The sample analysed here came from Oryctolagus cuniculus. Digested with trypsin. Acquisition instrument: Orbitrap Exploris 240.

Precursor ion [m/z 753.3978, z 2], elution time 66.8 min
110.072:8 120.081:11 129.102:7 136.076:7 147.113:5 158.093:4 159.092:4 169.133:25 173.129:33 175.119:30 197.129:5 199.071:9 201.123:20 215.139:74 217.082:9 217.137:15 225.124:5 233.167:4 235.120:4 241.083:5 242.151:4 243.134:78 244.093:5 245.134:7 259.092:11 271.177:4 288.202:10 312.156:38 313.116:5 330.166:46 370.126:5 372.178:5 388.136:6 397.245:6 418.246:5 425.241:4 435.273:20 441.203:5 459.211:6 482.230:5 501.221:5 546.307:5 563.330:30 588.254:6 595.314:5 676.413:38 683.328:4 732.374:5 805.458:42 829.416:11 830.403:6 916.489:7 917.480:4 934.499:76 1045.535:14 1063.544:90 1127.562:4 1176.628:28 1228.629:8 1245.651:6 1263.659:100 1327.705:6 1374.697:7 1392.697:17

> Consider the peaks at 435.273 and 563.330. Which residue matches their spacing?
A residue mass of 128.059, that of glutamine (Q), matches the observed gap of 128.057.

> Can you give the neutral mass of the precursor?
The neutral mass is 1504.781 Da, from (m/z − 1.00728) × 2.

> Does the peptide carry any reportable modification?
No, none to report.

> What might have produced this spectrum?
#1 IESLEEEIQFLR, 99%

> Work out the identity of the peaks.
  120.081 immonium F
  158.093 y1-NH3
  173.129 SL-CO internal
  175.119 y1
  199.071 ES-H2O internal
  201.123 SL internal
  215.139 a2
  217.082 ES internal
  225.124 b2-H2O
  241.083 EE-H2O internal
  242.151 IQ internal
  243.134 b2
  259.092 EE internal
  271.177 y2-NH3
  288.202 y2
  312.156 b3-H2O
  330.166 b3
  370.126 EEE-H2O internal
  372.178 LEE internal
  388.136 EEE internal
  418.246 y3-NH3
  425.241 b4-H2O
  435.273 y3
  459.211 ESLE internal
  501.221 LEEE internal
  546.307 y4-NH3
  563.330 y4
  676.413 y5
  683.328 b6-H2O
  805.458 y6
  916.489 y7-H2O
  917.480 y7-NH3
  934.499 y7
  1045.535 y8-H2O
  1063.544 y8
  1176.628 y9
  1245.651 y10-H2O
  1263.659 y10
  1374.697 y11-H2O
  1392.697 y11

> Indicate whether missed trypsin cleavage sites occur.
No site was missed.

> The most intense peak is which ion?
mz=1263.659; ion=y10; description=the last 10 residues (SLEEEIQFLR), charge 1+